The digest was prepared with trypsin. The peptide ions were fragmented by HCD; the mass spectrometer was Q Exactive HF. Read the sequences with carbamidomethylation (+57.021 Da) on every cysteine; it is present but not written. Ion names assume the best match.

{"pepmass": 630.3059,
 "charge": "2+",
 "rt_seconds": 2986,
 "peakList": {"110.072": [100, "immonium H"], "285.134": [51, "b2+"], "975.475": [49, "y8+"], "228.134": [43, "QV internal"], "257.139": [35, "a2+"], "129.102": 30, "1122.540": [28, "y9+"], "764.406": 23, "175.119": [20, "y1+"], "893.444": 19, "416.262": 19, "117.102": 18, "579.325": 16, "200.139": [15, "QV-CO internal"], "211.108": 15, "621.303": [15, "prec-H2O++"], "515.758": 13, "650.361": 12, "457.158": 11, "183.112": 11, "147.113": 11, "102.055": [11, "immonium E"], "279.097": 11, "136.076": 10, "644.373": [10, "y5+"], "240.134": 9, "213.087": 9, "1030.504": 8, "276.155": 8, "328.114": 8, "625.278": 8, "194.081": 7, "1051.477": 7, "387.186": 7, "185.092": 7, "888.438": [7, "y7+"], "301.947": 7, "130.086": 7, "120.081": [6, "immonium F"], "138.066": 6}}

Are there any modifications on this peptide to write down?
No, nothing to report.

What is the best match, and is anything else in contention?
1. HFSEDLEQVR - 0.99

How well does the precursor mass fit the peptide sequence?
Calculated m/z: 630.3044; error: +2.4 ppm.